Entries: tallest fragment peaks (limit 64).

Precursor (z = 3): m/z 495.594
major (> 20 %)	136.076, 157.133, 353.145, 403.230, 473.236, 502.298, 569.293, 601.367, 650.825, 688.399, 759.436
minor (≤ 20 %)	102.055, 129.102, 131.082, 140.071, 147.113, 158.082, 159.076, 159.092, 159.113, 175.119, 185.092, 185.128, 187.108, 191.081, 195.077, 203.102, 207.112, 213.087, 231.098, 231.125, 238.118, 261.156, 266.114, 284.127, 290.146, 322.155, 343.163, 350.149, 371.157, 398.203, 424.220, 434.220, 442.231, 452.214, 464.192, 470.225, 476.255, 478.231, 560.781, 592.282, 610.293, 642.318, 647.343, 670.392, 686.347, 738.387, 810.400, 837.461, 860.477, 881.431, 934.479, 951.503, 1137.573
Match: LAYWNVKHPDNK
P(correct): 99%
Lower-ranked matches: none in contention
Modifications: none
Calculated mass: 1483.7572 Da
Explained intensity: 35%
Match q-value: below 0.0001
Protein match: Enterotoxin (Amuc_0216, B2UMB0)
Residues: 523-534
Organism: Akkermansia muciniphila
What each peak is: Imm-Y at 136.076 | y4 at 473.236 | a2 at 157.133 | y10^2 at 650.825 | y9^2 at 569.293 | y11^2 at 686.347 | y2 at 261.156 | y8 at 951.503 | Imm-W at 159.092 | b2 at 185.128 | y6 at 738.387 | y1-H2O at 129.102 | y5 at 610.293 | y8^2 at 476.255 | HPD internal at 350.149 | y9-NH3^2 at 560.781 | y7 at 837.461 | YWN internal at 464.192 | y5-H2O at 592.282 | y2^2 at 131.082 | y10^3 at 434.220 | y8-NH3 at 934.479 | y1 at 147.113 | y10-NH3^2 at 642.318 | y9 at 1137.573
Looks chimeric with: ETASVVLDR, charge 2, m/z 495.27; its peaks: y1 at 175.119 | b2 at 231.098 | y2 at 290.146 | y3 at 403.230 | y4 at 502.298 | y5 at 601.367 | y6 at 688.399 | y7 at 759.436

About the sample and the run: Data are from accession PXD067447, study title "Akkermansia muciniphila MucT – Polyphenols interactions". Sample: Akkermansia muciniphila ATCC BAA-835. The sample: strain: MucT (ATCC BAA-835); material: cells; medium: basal medium; treatment: vehicle control; time: 21 h. Enzyme: trypsin. Instrument and fragmentation method: Orbitrap Exploris 480, HCD.